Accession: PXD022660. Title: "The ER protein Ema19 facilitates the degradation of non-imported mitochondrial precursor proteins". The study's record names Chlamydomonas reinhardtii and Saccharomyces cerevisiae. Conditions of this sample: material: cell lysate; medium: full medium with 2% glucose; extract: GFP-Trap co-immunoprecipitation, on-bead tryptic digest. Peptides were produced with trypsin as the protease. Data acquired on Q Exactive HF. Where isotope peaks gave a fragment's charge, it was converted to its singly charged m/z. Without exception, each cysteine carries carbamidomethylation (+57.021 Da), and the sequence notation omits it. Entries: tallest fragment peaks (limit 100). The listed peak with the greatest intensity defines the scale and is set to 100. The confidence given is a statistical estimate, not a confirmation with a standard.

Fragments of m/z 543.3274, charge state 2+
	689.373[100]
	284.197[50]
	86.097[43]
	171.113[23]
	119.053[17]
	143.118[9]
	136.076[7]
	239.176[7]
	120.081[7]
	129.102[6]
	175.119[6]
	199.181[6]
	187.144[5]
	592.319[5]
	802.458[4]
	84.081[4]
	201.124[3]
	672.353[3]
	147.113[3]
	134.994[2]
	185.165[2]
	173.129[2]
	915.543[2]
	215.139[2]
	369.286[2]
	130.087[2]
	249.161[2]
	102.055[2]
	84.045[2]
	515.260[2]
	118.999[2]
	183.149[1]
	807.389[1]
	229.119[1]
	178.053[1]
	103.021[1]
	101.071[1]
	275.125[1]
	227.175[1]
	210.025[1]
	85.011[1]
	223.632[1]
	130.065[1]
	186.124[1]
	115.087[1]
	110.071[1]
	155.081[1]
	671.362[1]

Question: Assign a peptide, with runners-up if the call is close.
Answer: GILIPGGFGVR
Estimated confidence: almost certain, 99%

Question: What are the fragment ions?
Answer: 175.119 -> y1, 592.319 -> y6, 689.373 -> y7, 802.458 -> y8, 915.543 -> y9, 171.113 -> b2, 284.197 -> b3, 672.353 -> y7-NH3, 143.118 -> a2, 155.081 -> int. PG, 199.181 -> int. IL-CO, 227.175 -> int. IL, 515.260 -> int. PGGFGV, 86.097 -> L/I immonium, 120.081 -> F immonium

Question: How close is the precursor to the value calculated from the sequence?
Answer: Using the theoretical m/z of 543.3269, one obtains an error of +0.9 ppm.

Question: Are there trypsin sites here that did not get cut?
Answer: Missed cleavages: none.

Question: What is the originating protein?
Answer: CTP synthase 1 (URA7, P28274, Saccharomyces cerevisiae), residues 371 to 381.

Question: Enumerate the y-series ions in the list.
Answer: y1, y6, y7, y8 and y9.